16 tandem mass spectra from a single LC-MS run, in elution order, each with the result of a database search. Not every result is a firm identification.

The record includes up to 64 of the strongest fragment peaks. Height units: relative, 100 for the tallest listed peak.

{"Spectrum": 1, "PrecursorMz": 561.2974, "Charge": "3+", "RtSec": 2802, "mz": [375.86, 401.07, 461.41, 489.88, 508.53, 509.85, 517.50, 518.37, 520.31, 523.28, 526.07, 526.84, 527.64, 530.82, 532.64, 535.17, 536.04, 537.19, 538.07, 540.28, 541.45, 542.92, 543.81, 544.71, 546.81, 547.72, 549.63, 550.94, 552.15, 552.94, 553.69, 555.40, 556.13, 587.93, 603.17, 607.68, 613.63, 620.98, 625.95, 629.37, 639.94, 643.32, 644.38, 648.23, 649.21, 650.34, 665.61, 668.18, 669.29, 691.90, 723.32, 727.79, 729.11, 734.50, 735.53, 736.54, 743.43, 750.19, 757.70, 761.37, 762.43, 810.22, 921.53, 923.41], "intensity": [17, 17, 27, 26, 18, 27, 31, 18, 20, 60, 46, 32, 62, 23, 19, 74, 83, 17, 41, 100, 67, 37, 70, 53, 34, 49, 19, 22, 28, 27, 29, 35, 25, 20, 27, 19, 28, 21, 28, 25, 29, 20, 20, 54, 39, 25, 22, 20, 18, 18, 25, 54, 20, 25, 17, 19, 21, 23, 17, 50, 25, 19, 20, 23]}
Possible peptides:
1. [Carbamidomethyl]-RSFSILGNFQDGKR, probability 0.30
Annotated peaks:
y8(2+) or y12(3+) 461.41
b4 535.17
b9(2+) 540.28
parent-H2O(3+) 555.40
y5 603.17
b5 648.23
y6 750.19
b6 761.37
b6 isotope 762.43
y8 921.53

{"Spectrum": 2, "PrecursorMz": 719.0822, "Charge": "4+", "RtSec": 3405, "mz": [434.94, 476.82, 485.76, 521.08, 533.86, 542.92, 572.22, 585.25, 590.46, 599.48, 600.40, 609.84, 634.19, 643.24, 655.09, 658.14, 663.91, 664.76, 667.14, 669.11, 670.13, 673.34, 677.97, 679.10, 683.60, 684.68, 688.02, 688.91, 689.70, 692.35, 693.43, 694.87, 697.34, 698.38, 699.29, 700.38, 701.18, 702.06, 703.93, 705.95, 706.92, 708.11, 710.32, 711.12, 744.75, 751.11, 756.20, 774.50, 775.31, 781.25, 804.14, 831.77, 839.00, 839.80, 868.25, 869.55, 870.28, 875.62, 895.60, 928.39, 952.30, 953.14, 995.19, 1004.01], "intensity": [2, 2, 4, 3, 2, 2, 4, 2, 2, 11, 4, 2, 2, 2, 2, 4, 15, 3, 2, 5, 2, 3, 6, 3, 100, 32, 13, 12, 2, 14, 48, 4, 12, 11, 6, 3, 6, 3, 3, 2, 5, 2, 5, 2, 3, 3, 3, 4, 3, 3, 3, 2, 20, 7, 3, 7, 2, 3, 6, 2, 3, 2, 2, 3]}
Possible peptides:
1. THSDSDILTNIED[Carbamidomethyl]PSSHVPEFSSSSK, probability 0.20
2. THSDSDILTNIEDPSSH[Carbamidomethyl]VPEFSSSSK, probability 0.10
3. THSDSDILTNIE[Carbamidomethyl]DPSSHVPEFSSSSK, probability 0.10
Localization is not certain.
Annotated peaks, assuming the first:
b11(2+) 599.48
b6 643.24
b12(2+) 663.91
y15(2+) 839.00
b8 869.55

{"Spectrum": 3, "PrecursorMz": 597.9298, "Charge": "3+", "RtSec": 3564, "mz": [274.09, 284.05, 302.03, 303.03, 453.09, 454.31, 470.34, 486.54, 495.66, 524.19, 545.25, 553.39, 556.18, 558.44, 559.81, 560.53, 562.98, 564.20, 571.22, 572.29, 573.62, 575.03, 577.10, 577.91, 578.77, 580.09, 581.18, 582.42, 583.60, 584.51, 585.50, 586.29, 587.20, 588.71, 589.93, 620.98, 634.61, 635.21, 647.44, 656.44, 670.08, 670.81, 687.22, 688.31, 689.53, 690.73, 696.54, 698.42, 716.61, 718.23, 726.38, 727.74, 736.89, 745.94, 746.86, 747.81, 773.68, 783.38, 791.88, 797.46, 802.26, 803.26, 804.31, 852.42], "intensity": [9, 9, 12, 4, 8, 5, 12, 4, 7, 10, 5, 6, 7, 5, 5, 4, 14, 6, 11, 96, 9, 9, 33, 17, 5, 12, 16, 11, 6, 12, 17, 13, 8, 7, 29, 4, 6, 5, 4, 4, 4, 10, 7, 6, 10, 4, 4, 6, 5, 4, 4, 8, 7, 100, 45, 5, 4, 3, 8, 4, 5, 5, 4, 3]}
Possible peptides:
1. DWN[Deamidated]GRTSTADYAMFR, probability 0.55
Annotated peaks:
a2 274.09
b2-H2O 284.05
b2 302.03
y3 453.09
b9(2+) 495.66
y4 524.19
y5 687.22
y13(2+) 745.94
y6 802.26

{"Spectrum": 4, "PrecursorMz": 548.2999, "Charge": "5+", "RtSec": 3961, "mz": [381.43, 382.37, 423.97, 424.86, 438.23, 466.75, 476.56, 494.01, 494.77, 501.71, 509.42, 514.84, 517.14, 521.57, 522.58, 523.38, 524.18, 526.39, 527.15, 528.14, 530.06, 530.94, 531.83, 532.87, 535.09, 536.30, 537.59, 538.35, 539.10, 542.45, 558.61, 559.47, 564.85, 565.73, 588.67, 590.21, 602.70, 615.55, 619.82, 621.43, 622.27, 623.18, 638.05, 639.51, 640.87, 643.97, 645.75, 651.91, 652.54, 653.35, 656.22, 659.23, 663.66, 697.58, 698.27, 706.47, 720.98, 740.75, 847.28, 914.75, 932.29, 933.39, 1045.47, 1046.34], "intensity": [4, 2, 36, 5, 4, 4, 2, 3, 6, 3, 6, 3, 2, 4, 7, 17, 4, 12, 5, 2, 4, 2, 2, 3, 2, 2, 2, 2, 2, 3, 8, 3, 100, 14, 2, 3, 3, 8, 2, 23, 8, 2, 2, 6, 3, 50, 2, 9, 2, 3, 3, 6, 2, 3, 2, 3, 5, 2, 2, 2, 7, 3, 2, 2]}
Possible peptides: none found

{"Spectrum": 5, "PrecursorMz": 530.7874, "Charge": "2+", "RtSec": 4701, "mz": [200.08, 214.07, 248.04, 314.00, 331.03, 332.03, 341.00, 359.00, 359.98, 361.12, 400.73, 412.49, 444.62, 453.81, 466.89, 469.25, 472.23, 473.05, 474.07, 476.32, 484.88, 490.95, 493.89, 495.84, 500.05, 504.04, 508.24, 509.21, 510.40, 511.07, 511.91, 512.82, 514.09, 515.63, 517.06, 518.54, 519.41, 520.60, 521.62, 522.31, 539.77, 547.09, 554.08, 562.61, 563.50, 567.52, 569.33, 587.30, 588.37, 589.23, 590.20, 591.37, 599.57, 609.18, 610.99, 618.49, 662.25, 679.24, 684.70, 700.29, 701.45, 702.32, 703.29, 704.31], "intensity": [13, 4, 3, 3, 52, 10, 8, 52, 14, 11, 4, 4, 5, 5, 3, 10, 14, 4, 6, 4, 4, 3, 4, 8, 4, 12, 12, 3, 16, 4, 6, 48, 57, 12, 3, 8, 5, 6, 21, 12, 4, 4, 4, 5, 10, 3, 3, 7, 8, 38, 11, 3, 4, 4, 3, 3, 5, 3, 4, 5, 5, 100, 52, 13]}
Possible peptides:
1. [Carbamidomethyl]-DWIDILTK, probability 0.35
2. D[Carbamidomethyl]WIDILTK, probability 0.30
Localization is not certain.
Annotated peaks, assuming the first:
y2 248.04
a2 331.03
b2-H2O 341.00
b2 359.00
b2 isotope 359.98
y3 361.12
b3 472.23
b3 isotope 473.05
parent-H2O(2+) 521.62
y5 589.23
y5 isotope 590.20
b5 700.29
y6 702.32
y6 isotope 703.29

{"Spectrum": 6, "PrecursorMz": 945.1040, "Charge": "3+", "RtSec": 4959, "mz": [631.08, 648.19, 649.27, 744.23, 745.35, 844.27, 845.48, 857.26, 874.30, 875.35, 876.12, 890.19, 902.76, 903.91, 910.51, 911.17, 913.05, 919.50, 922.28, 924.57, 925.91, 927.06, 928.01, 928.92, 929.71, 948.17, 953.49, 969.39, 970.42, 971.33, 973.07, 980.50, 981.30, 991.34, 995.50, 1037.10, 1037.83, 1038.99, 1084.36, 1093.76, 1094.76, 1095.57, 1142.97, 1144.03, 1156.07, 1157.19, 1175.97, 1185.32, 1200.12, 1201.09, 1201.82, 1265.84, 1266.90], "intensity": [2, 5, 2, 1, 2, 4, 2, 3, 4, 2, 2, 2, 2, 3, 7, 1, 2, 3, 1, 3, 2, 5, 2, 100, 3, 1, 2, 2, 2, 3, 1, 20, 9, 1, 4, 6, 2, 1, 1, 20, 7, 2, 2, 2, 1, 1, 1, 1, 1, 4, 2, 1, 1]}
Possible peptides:
1. SSEMNVLIPTEGGDFNEFPVPEQFK + a sodium ion in place of a proton (+21.982 Da) (site open), probability 0.40
Annotated peaks:
y7 844.27
b8-NH3 857.26
b8 874.30
b8 isotope 875.35
b9 971.33
y17(2+) 980.50
b18(2+) 995.50
y18(2+) 1037.10
y19(2+) or b20(2+) 1093.76

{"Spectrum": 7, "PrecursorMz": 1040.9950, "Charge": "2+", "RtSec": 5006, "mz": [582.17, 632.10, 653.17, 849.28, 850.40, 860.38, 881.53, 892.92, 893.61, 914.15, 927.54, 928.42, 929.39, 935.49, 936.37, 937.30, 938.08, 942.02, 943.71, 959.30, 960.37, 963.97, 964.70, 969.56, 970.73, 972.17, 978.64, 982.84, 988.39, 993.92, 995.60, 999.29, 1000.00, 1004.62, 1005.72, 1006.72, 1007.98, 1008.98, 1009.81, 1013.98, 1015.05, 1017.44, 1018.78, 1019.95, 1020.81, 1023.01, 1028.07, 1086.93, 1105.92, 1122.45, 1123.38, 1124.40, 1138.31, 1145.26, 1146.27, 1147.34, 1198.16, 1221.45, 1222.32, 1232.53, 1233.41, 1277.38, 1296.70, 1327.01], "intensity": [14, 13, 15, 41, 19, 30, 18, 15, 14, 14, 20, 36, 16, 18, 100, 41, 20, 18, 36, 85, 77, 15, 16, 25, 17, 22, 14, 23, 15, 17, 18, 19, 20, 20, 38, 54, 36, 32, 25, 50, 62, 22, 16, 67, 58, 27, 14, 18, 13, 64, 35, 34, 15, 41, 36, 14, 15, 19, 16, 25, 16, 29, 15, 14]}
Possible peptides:
1. [Carbamidomethyl]-ATC[Carbamidomethyl]LEDLVWSPVAQFC[Carbamidomethyl]K, probability 0.30
Annotated peaks:
y4 582.17
b5 632.10
y5 653.17
y7 849.28
y7 isotope 850.40
b7 860.38
y8 936.37
y8 isotope 937.30
b8 959.30
y9 1122.45
y9 isotope 1123.38
y10 1221.45
y10 isotope 1222.32
b10 1232.53
b10 isotope 1233.41

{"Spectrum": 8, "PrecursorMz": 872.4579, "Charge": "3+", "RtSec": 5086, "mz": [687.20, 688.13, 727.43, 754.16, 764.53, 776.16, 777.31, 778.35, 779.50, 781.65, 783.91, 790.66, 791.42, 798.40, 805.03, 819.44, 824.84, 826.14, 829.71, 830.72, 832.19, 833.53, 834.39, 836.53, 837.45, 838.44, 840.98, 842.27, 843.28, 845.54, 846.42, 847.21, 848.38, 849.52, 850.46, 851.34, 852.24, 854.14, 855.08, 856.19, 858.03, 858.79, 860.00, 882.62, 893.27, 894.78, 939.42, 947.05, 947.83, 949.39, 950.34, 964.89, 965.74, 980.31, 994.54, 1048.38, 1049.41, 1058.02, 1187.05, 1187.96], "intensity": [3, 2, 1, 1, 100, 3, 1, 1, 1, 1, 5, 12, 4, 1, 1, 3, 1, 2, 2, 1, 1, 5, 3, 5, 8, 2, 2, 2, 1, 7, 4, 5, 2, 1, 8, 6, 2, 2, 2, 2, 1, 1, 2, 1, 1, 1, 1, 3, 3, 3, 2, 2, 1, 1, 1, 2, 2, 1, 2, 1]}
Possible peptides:
1. [Carbamidomethyl]-VNSDEVGGEALGRLLVVYPWTQR, probability 0.25
Annotated peaks:
y5 687.20
y5 isotope 688.13
y14(2+) 836.53
y6 850.46
y7 949.39
y7 isotope 950.34

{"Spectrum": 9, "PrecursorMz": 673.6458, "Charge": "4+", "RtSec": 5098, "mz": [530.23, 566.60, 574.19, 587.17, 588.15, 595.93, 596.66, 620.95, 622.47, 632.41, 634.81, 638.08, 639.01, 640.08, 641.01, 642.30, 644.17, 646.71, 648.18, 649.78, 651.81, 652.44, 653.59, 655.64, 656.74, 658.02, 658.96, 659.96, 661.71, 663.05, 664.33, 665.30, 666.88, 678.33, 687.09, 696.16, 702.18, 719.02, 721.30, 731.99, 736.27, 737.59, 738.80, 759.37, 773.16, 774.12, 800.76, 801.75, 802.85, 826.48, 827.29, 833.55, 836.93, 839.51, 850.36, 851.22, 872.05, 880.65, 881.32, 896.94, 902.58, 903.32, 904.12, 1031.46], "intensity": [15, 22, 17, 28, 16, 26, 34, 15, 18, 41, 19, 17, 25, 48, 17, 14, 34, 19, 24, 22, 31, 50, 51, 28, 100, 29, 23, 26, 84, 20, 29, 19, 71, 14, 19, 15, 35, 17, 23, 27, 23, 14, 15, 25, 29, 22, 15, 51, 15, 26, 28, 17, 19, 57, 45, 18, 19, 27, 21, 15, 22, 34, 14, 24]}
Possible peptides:
1. ALIRKPLLLILDDATSALDAGNQLR at M+1, probability 0.98
Calculated monoisotopic mass: 2689.5490 Da
Bond coverage: 7 of 24
Annotated peaks:
y4 530.23
y5 587.17
b18(3+) or y6-H2O 640.08
b20(3+) 702.18
y7 773.16
b23(3+) 801.75
y16(2+) 836.93
b24(3+) 839.51
b17(2+) 903.32

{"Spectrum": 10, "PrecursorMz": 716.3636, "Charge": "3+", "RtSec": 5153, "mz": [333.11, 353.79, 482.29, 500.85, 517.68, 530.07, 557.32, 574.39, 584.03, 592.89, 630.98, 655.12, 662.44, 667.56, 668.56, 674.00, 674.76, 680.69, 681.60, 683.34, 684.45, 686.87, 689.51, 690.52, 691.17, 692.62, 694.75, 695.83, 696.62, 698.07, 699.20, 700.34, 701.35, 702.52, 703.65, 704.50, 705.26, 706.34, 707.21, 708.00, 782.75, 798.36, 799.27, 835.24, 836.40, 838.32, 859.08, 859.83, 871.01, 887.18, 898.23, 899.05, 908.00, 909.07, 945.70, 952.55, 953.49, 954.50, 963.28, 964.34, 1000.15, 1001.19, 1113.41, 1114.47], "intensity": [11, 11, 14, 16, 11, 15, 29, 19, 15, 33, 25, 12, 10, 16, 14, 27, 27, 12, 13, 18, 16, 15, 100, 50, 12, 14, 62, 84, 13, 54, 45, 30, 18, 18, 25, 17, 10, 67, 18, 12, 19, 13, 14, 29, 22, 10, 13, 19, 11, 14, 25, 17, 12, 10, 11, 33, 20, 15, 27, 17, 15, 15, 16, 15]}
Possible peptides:
1. [Carbamidomethyl]-DASVAEAWLIAQEPYLASR, probability 0.60
2. D[Carbamidomethyl]ASVAEAWLIAQEPYLASR, probability 0.10
Localization is not certain.
Annotated peaks, assuming the first:
y3 333.11
y6(2+) 353.79
y8(2+) 482.29
b9(2+) or b5 500.85
y9(2+) 517.68
b10(2+) 557.32
y10(2+) 574.39
b11(2+) 592.89
y11(2+) 630.98
y6 706.34
y6 isotope 707.21
y7 835.24
b8 887.18
b16(2+) 908.00
y17(2+) 952.55
y8 963.28
y8 isotope 964.34
b10 1113.41

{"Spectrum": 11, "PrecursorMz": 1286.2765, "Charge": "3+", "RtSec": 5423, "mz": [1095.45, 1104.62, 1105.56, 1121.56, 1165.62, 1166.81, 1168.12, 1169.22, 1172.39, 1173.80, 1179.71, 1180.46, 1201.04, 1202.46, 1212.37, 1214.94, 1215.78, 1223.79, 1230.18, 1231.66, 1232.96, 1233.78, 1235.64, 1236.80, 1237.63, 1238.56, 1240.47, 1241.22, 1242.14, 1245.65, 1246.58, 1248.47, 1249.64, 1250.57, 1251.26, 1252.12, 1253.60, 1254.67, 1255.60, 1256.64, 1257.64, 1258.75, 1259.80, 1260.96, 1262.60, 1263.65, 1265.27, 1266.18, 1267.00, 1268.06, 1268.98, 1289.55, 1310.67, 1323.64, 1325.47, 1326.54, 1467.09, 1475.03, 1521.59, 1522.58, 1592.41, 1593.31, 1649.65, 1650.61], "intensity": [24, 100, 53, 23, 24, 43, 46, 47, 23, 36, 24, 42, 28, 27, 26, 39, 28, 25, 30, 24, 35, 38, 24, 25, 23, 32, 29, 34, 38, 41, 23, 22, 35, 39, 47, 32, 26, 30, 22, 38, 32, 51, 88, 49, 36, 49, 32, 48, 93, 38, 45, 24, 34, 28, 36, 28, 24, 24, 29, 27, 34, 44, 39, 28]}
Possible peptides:
1. ELETVRELLENPVQPINDMSYFGC[Carbamidomethyl]LDSVMENSK, probability 0.20
2. QLETVRELLENPVQPINDMSYFGC[Carbamidomethyl]LDSVMEN[Deamidated]SK, probability 0.05
More than one peptide fits the precursor and some of the fragments.
Annotated peaks, assuming the first:
y20(2+) 1168.12
y22(2+) 1266.18
b25(2+) 1475.03

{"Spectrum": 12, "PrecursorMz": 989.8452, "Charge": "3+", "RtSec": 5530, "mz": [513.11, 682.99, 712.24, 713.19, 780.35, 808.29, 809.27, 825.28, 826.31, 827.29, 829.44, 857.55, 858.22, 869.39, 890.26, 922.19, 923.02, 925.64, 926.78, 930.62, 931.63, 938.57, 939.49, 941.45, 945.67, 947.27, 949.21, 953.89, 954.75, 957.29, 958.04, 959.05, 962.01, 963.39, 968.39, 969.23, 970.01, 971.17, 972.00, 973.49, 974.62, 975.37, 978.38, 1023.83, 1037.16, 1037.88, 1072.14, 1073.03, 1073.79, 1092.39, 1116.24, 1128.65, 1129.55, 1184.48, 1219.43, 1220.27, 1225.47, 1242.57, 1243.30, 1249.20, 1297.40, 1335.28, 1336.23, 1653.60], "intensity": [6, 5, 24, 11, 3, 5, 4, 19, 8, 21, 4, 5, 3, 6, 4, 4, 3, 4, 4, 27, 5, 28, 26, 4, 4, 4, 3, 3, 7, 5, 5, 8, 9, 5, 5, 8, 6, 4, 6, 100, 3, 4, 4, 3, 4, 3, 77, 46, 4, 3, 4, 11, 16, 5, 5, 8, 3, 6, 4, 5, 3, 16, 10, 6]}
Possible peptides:
1. [Carbamidomethyl]-IENANLIPAVPDDKFQDLLDAVWADK, probability 0.40
Annotated peaks:
b6 712.24
b6 isotope 713.19
b7 825.28
b7 isotope 826.31
y16(2+) 938.57
b17(2+) 969.23
y19(2+) 1072.14
y20(2+) or y10-NH3 1128.65

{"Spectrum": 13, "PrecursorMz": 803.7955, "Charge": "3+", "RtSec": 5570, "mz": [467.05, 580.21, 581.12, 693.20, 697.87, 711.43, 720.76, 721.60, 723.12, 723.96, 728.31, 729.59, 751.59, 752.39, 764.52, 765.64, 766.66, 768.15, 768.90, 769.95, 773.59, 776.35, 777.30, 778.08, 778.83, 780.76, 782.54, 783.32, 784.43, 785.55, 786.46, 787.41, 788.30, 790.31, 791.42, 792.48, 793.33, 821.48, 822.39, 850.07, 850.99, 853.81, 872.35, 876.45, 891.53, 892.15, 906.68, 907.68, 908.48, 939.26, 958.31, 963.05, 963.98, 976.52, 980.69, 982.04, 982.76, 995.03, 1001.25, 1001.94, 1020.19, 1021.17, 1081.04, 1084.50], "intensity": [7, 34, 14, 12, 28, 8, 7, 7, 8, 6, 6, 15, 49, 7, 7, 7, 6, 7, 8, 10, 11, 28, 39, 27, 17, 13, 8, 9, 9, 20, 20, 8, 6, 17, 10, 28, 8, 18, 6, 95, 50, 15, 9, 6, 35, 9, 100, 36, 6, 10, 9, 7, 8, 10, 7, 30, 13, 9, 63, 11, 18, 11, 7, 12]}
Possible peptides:
1. ELQNLIGAINQLNVLTKE[Carbamidomethyl]LTK, probability 0.20
2. ELQNLIGAINQLNVLTK[Carbamidomethyl]ELTK, probability 0.15
Localization is not certain.
Annotated peaks, assuming the first:
b6 or b13(2+) 711.43
y12(2+) 729.59
y6 776.35
y14(2+) or b8-H2O 821.48
y15(2+) 850.07
y16(2+) 906.68
y17(2+) 963.05
y18(2+) 1020.19
y19(2+) or y9-H2O 1084.50

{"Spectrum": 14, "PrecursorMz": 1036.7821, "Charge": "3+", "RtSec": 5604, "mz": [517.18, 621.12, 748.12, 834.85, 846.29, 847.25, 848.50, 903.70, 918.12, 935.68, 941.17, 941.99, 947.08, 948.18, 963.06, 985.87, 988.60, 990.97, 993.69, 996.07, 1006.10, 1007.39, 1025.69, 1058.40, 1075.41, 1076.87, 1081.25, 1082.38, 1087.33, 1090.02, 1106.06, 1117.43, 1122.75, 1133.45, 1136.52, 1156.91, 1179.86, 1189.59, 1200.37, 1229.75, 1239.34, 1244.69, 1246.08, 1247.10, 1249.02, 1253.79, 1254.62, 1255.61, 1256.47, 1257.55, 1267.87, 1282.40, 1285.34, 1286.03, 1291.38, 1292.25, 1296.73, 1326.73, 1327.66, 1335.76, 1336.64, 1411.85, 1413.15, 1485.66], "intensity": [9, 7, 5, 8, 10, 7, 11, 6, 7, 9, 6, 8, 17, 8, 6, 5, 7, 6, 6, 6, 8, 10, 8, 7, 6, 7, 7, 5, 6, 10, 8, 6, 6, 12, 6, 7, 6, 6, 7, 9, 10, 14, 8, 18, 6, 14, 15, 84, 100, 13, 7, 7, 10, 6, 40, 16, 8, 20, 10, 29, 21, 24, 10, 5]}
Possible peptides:
1. FGSFC[Carbamidomethyl]PTTC[Carbamidomethyl]GIADFLSSYQTDVDNDLR with a sodium ion in place of a proton (+21.982 Da) (unlocalised), probability 0.40
Annotated peaks:
y4 517.18
y7 846.29
b17(2+) 935.68
y18(2+) 1025.69
y9 1075.41
y19(2+) 1106.06
b21(2+) 1189.59
b22(2+) 1239.34
y22(2+) 1255.61
b23(2+) 1296.73
y23-H2O(2+) 1326.73
y23(2+) 1335.76

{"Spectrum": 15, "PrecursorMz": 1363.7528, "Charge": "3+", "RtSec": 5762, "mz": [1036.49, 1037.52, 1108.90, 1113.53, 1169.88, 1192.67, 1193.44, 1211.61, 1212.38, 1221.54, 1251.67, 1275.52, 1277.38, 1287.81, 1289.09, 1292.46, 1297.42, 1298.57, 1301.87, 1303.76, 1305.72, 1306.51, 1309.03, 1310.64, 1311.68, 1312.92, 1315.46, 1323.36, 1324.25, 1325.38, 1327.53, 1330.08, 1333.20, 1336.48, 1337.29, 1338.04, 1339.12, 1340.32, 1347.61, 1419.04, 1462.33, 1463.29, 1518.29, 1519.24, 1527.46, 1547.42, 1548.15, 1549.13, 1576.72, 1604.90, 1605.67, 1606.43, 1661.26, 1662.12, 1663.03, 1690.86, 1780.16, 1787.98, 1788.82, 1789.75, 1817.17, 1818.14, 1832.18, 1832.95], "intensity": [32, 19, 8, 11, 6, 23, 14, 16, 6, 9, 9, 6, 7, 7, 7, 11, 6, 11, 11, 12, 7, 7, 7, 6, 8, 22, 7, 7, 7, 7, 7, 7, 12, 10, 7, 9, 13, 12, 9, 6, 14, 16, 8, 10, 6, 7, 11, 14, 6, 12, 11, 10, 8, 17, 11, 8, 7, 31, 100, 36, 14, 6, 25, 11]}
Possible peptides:
1. [Carbamidomethyl]-LGSLSPGVLDGLSQLQELYLQNNDLKSLPPGLLLPTTK, probability 0.30
Annotated peaks:
y10 1036.49
y10 isotope 1037.52
y20(2+) 1113.53
y21(2+) 1169.88
y34(3+) 1221.54
y23(2+) 1298.57
b28(2+) 1527.46
y28(2+) 1547.42
y29(2+) or b16-H2O 1604.90
y33(2+) 1787.98

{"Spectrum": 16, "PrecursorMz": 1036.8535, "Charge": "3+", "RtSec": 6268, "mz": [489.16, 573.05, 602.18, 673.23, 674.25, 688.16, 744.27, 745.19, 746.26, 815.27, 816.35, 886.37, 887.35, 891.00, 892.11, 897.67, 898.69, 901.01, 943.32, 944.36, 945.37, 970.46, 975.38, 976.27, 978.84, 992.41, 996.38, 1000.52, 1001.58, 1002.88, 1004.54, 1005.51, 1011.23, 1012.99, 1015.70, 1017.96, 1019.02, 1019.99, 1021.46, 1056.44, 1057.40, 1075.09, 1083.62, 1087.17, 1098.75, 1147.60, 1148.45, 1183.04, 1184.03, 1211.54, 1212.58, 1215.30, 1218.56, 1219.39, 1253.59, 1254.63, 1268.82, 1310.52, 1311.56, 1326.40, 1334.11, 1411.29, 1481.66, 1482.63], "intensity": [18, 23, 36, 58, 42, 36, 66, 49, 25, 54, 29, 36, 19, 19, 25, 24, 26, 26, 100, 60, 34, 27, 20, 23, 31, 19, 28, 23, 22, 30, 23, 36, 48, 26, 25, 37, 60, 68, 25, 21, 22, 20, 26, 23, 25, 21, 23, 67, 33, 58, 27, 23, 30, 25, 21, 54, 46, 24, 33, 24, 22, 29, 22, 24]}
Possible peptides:
1. GTEWVDPEDPTVIAE[Carbamidomethyl]NELLGAAAAIEAAAK, probability 0.20
2. GTEWVDPEDPTVIAENE[Carbamidomethyl]LLGAAAAIEAAAK, probability 0.20
Localization is not certain.
Annotated peaks, assuming the first:
y5 489.16
b5 573.05
y6 602.18
y7 673.23
b6 688.16
y8 744.27
y9 815.27
y9 isotope 816.35
y10 886.37
y10 isotope 887.35
y18(2+) 892.11
y11 943.32
y11 isotope 944.36
b17(2+) 970.46
y20(2+) 992.41
b9-H2O 1011.23
b18-H2O(2+) 1017.96
y12 1056.44
b19(2+) 1083.62
b21(2+) 1147.60
b22(2+) 1183.04
y24(2+) 1211.54
b23(2+) 1218.56
y25(2+) 1268.82
b25(2+) 1310.52
b12 1326.40
y27(2+) 1411.29
b29(2+) 1481.66

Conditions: Enzymatic digestion was performed using trypsin. Fragmented by CID. Fragment masses are of low resolution, good to about 0.5 m/z.